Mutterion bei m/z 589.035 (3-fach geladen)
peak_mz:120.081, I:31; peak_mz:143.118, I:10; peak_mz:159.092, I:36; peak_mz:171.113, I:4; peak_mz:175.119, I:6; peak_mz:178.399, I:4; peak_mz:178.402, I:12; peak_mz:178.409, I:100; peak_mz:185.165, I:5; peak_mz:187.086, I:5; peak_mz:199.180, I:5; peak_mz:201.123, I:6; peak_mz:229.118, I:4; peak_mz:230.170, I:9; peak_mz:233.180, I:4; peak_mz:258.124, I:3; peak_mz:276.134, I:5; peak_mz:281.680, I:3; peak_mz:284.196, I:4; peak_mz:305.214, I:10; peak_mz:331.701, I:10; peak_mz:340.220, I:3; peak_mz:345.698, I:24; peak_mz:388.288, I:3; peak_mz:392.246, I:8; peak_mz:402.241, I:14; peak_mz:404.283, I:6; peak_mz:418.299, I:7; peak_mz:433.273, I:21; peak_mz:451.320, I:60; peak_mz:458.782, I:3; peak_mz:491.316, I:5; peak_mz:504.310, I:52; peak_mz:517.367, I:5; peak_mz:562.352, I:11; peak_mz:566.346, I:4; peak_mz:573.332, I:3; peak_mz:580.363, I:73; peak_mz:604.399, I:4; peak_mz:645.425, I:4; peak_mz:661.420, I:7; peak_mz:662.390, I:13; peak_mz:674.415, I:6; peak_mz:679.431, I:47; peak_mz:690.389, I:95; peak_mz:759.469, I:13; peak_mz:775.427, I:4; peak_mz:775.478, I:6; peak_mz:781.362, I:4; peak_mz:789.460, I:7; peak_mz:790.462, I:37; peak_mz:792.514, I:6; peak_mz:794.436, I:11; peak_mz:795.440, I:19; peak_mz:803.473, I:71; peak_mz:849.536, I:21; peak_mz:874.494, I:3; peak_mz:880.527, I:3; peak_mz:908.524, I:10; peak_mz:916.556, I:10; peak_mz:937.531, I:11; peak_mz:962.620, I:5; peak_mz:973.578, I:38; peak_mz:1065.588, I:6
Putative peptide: [TMTpro]-QAWIIGIVEK[TMTpro] - very high, 99%
Chemical formula: C71[13C]14H139N15[15N]4O20 | Calculated mass: 1764.0795 Da | Bond coverage: 9 of 9 | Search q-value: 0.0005 | From protein: Selenide, water dikinase 1 (SEPHS1, P49903) | Location: 350-359 | Precursor neutral mass: 1764.083 Da | Peptide ends: one end was not made by the enzyme | Order taken from the database: none
Fragment matches:
internal IG-CO	143.118
immonium W	159.092
internal IG	171.113
internal VE-CO	201.123
internal VE	229.118
internal AW	258.124
y2-H2O 2+	281.680
internal IIG	284.196
tag ion	305.214
y3 2+	340.220
b1	433.273
y1	451.320
b2	504.310
y2-H2O	562.352
y2	580.363
y3-H2O	661.420
a3	662.390
y3	679.431
b3	690.389
a4	775.478
y4	792.514
b4	803.473
y5	849.536
b5	916.556
y6	962.620
b6	973.578

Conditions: Sample origin: Homo sapiens. Peptides were produced with trypsin as the protease. Measured on Orbitrap Fusion Lumos (HCD).